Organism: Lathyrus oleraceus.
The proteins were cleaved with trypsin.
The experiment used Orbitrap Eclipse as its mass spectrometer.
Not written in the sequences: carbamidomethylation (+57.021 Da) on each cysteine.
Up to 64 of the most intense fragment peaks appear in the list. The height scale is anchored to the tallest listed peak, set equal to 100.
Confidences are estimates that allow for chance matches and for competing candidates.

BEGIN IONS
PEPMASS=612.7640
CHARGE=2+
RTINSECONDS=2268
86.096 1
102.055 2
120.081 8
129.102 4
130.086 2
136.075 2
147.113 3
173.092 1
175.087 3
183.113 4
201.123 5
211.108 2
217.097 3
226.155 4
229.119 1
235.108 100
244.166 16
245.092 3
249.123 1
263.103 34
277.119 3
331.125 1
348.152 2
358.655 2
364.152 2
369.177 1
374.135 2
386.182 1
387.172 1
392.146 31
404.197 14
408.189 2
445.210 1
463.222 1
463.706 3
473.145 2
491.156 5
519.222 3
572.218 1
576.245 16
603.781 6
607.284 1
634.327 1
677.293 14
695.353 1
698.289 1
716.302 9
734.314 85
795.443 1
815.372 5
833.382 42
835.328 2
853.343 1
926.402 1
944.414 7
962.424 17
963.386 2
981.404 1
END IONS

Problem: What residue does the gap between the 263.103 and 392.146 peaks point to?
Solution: The observed gap, 129.043, agrees with the residue mass of glutamate (E), 129.043.

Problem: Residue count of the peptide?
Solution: The peptide has 11 residues.

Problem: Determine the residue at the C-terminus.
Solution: Lysine [K].

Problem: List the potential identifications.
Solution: DFEVGTGDCPK
Confidence in the match: 99%

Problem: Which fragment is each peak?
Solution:
m/z 102.06: imm E
m/z 120.08: imm F
m/z 129.10: y1-H2O
m/z 130.09: y1-NH3
m/z 147.11: y1
m/z 201.12: int(EV-CO)
m/z 211.11: int(EV-H2O)
m/z 226.16: y2-H2O
m/z 229.12: int(EV)
m/z 235.11: a2
m/z 244.17: y2
m/z 245.09: b2-H2O
m/z 249.12: int(FE-CO)
m/z 263.10: b2
m/z 277.12: int(FE)
m/z 331.13: int(GTGD)
m/z 358.66: y7-H2O 2+
m/z 364.15: a3
m/z 374.14: b3-H2O
m/z 387.17: y3-NH3
m/z 392.15: b3
m/z 404.20: y3
m/z 408.19: y8-H2O 2+
m/z 519.22: y4
m/z 576.25: y5
m/z 677.29: y6
m/z 716.30: y7-H2O
m/z 734.31: y7
m/z 815.37: y8-H2O
m/z 833.38: y8
m/z 944.41: y9-H2O
m/z 962.42: y9

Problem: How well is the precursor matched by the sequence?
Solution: The calculated m/z comes out at 612.7637, for an error of +0.5 ppm.

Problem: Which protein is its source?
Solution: peptidylprolyl isomerase (KIW84_046351, A0A9D4XLM0, Pisum sativum), residues 139 to 149.

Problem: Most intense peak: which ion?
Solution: For m/z 235.108, the assignment is a2: the first 2 residues (DF), charge 1+, minus CO.

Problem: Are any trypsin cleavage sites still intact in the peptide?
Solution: Zero.